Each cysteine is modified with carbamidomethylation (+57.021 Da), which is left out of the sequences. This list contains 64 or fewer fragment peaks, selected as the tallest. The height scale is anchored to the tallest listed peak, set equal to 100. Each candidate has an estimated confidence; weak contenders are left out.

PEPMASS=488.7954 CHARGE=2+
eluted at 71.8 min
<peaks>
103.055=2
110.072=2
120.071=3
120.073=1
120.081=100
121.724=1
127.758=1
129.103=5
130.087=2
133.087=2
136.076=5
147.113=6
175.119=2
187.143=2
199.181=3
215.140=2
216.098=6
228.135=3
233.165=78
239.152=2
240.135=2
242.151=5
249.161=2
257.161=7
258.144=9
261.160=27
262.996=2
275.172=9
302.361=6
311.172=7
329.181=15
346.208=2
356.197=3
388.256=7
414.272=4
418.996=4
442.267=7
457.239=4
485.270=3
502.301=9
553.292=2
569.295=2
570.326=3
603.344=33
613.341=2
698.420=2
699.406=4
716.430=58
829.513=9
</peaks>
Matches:
  FLITNLQK [99%]
Precursor error: +1.0 ppm
Matched intensity: 88%
Peak assignments: {"immonium F": 120.081, "y1-H2O": 129.103, "y1-NH3": 130.087, "y1": 147.113, "int(IT-CO)": 187.143, "int(IT)": 215.140, "int(TN)": 216.098, "int(NL)": 228.135, "a2": 233.165, "int(LQ)": 242.151, "y2-H2O": 257.161, "y2-NH3": 258.144, "b2": 261.160, "y2": 275.172, "int(ITN-H2O)": 311.172, "int(ITN)": 329.181, "y3": 388.256, "int(LITN)": 442.267, "int(TNLQ)": 457.239, "y4-NH3": 485.270, "y4": 502.301, "y5": 603.344, "y6-H2O": 698.420, "y6-NH3": 699.406, "y6": 716.430, "y7": 829.513}

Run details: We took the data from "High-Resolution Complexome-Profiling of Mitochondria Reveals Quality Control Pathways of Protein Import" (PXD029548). Source species: Saccharomyces cerevisiae. Complexome profiling of yeast mitochondria: digitonin-solubilised mitochondrial protein assemblies were separated by blue native gel electrophoresis, the gel lane was cryo-sliced into 0.3 mm slices and each slice was analysed by quantitative LC-MS to build abundance-mass profiles for the mitochondrial proteome. The profiles were used to find assemblies and quality-control factors at the protein import gate. Conditions of this sample: material: isolated mitochondria; extract: digitonin-solubilised protein complexes, blue native gel slice; fraction: gel slice 113. Cleaved with trypsin. The mass spectrometer was Orbitrap Exploris 480.